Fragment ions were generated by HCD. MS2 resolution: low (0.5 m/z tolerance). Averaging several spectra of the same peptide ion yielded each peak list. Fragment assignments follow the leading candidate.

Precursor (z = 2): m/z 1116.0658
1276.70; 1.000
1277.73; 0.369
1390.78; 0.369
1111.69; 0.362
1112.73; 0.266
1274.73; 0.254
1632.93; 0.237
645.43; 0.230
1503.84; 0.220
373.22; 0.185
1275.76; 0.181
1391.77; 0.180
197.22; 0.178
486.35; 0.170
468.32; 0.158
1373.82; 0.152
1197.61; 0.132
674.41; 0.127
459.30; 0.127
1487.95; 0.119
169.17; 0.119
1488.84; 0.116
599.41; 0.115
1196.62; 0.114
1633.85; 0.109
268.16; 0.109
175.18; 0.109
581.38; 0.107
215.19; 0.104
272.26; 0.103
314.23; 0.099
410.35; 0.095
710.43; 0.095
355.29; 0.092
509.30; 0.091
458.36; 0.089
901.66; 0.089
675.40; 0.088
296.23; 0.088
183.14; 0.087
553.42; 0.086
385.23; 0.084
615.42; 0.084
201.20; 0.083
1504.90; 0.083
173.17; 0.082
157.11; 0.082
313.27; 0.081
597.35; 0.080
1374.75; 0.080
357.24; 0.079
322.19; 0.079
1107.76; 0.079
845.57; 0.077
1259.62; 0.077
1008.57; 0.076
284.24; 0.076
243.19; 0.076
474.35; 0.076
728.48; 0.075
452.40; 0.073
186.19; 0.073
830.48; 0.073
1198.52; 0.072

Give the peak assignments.
y1-H2O	157.11
y1	175.18
b2-H2O	197.22
b2	215.19
b3-H2O	268.16
y2	322.19
a5	458.36
y3	459.30
b5-H2O	468.32
b5	486.35
b6-H2O	581.38
b6	599.41
y4	645.43
b7-H2O	710.43
b7	728.48
y6	845.57
y7	1008.57
y10-NH3	1259.62
y10	1276.70
y10 iso1	1277.73
y11-NH3	1373.82
y11-NH3 iso1	1374.75
y11	1390.78
y11 iso1	1391.77
b14	1487.95
b14 iso1	1488.84
y12	1503.84
y12 iso1	1504.90
y13	1632.93
y13 iso1	1633.85

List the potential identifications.
LTAEAIELNPGNYTVWHFR (firm, 99%)